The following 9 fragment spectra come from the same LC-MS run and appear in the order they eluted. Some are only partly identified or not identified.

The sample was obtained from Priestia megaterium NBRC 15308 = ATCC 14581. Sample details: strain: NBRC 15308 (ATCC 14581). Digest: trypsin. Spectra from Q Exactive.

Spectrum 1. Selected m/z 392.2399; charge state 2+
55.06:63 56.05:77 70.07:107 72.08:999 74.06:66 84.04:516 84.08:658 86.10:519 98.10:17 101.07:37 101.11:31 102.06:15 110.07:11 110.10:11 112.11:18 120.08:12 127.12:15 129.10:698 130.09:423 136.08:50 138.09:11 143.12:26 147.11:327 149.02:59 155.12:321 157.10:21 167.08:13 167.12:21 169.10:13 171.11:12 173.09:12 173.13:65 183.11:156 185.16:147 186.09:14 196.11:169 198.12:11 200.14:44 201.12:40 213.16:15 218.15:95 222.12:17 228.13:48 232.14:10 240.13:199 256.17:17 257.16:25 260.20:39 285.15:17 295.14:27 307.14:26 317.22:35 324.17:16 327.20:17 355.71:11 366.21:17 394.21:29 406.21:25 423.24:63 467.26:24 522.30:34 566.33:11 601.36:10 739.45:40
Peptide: unassigned

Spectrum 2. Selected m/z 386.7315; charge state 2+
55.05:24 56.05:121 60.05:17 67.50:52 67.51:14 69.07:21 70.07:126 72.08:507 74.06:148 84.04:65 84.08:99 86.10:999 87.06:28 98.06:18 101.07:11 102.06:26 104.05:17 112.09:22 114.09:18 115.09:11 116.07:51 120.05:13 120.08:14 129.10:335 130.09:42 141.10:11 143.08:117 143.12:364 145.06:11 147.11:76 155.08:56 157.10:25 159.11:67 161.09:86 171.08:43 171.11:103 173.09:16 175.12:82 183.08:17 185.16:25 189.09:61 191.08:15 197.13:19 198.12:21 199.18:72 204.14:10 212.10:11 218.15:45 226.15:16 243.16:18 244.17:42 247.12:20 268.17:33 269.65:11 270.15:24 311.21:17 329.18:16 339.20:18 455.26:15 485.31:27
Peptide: TSVPGLAK
Est. probability: 45%
Fragment matches: Imm-S = 60.05 | Imm-P = 70.07 | Imm-V = 72.08 | a1 = 74.06 | Imm-K-NH3 = 84.08 | Imm-L/I = 86.10 | y1-H2O = 129.10 | y1-NH3 = 130.09 | int. GL-CO = 143.12 | y1 = 147.11 | int. PG = 155.08 | a2 = 161.09 | b2-H2O = 171.08 | int. GL = 171.11 | b2 = 189.09 | int. VP = 197.13 | y2 = 218.15 | y5++ = 243.16 | int. PGL = 268.17 | b3-H2O = 270.15 | int. PGLA = 339.20 | y5 = 485.31

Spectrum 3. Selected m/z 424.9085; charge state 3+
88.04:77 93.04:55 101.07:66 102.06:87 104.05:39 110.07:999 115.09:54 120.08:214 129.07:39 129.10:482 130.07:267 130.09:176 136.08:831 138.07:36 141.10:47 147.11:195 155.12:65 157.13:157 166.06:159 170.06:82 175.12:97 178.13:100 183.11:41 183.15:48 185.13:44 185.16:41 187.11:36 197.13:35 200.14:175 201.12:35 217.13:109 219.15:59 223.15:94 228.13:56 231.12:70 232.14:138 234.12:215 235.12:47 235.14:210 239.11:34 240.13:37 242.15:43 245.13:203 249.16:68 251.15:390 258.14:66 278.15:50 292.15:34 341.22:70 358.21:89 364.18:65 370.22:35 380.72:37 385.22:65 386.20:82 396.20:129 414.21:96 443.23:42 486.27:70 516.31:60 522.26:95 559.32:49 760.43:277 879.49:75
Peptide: VYLHPFIQQK
Est. probability: 60%
Fragment matches: Imm-Q = 101.07 | Imm-H = 110.07 | Imm-F = 120.08 | y1-H2O = 129.10 | y1-NH3 = 130.09 | Imm-Y = 136.08 | y1 = 147.11 | int. LH-CO = 223.15 | int. HP = 235.12 | a2 = 235.14 | int. IQ = 242.15 | b2-H2O = 245.13 | int. LH = 251.15 | y2-NH3 = 258.14 | b3-H2O = 358.21 | y6++ = 380.72 | y3-H2O = 385.22 | y3-NH3 = 386.20 | int. YLH = 414.21 | int. PFIQ = 486.27 | y4 = 516.31 | y6 = 760.43

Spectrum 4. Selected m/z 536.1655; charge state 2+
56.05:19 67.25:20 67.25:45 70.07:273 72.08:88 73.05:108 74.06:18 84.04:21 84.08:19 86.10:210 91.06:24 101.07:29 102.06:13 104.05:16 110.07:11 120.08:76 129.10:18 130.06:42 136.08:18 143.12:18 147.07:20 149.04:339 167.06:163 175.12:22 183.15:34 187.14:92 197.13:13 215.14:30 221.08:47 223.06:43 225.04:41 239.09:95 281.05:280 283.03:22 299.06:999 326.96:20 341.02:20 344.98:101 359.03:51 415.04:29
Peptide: unassigned

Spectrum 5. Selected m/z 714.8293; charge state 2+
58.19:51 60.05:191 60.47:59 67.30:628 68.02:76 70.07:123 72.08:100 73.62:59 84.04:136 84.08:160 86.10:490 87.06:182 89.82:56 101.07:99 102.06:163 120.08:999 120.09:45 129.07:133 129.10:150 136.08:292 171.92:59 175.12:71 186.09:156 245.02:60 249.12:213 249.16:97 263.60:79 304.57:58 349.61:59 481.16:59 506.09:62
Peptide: TYRGM(ox)IEHFCR
Est. probability: 35%
Fragment matches: Imm-E-H2O = 84.04 | Imm-L/I = 86.10 | Imm-E = 102.06 | Imm-F = 120.08 | Imm-Y = 136.08 | y1 = 175.12

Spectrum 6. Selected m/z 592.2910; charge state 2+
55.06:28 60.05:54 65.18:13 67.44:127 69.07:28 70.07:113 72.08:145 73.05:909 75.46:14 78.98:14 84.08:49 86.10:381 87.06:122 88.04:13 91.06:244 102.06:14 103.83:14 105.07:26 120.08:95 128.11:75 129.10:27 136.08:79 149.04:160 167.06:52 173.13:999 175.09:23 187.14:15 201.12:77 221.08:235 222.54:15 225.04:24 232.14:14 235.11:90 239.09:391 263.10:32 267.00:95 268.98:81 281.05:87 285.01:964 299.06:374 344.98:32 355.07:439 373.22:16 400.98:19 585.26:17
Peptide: no peptide assigned

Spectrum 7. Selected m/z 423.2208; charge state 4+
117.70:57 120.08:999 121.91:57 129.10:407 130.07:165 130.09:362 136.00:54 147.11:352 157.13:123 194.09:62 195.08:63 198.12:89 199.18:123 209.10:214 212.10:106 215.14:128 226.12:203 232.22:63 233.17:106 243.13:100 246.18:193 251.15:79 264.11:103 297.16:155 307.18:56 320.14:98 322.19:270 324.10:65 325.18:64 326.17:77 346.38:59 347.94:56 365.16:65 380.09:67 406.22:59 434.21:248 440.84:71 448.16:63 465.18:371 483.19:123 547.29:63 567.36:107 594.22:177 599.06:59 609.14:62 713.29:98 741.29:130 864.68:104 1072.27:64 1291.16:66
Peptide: no confident match

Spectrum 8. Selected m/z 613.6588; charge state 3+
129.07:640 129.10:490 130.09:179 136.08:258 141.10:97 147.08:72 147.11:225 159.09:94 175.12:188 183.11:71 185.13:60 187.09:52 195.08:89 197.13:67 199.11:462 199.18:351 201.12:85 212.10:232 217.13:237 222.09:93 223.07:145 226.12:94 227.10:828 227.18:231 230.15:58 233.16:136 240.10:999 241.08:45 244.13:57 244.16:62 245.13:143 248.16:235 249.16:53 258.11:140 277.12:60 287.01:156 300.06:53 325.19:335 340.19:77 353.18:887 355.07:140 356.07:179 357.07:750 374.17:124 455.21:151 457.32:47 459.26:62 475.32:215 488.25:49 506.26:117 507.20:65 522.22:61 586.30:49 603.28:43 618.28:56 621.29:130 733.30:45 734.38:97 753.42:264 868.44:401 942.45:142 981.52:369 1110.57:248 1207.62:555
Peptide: unassigned

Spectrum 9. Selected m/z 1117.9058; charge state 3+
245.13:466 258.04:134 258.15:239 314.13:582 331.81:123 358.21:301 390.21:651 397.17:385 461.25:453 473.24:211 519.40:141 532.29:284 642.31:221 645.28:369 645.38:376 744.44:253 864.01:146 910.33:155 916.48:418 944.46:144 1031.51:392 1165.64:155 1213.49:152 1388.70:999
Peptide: TANPTDTVTTLDLYKETVPFIDGDVLAAWGK
Est. probability: 90%
Fragment matches: int. PF = 245.13 | int. KE = 258.15 | int. PTD = 314.13 | int. PFI = 358.21 | y3 = 390.21 | y4 = 461.25 | int. PFID = 473.24 | y5 = 532.29 | y6 = 645.38 | y7 = 744.44 | y9 = 916.48 | y10 = 1031.51 | y13 = 1388.70